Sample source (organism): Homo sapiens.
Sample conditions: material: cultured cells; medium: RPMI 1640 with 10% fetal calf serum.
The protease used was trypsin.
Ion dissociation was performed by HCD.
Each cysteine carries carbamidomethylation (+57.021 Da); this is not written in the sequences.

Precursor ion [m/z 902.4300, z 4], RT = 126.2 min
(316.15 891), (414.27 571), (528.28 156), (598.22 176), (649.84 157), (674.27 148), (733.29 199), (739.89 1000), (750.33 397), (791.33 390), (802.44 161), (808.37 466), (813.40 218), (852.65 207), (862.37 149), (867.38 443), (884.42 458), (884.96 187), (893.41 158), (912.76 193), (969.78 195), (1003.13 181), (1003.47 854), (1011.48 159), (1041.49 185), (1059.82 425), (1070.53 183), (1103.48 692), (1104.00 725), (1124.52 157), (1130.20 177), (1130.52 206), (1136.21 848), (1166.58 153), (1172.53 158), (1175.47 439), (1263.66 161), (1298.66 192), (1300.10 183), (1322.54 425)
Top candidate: TVDLGLTGNHGVVHPSLADSAN[Deamidated]KFEENTYCFGR
Estimated confidence: 90%
Monoisotopic mass: 3605.6845 Da | Error: +1.8 ppm | From protein: Complex I assembly factor ACAD9, mitochondrial (ACAD9, Q9H845) | Organism: Homo sapiens | Precursor neutral mass: 3605.691 Da
Matched peaks:
(316.15 891) = b3+, (414.27 571) = ?, (528.28 156) = ?, (598.22 176) = ?, (649.84 157) = ?, (674.27 148) = ?, (733.29 199) = ?, (739.89 1000) = ?, (750.33 397) = ?, (791.33 390) = ?, (802.44 161) = ?, (808.37 466) = ?, (813.40 218) = ?, (852.65 207) = ?, (862.37 149) = y14++, (867.38 443) = ?, (884.42 458) = ?, (884.96 187) = b18++, (893.41 158) = ?, (912.76 193) = y24+++, (969.78 195) = y26+++, (1003.13 181) = ?, (1003.47 854) = y27+++, (1011.48 159) = ?, (1041.49 185) = ?, (1059.82 425) = ?, (1070.53 183) = b22-NH3++, (1103.48 692) = ?, (1104.00 725) = y19++, (1124.52 157) = ?, (1130.20 177) = ?, (1130.52 206) = ?, (1136.21 848) = y31+++, (1166.58 153) = ?, (1172.53 158) = y20++, (1175.47 439) = y9+, (1263.66 161) = b13+, (1298.66 192) = ?, (1300.10 183) = y23++, (1322.54 425) = y10+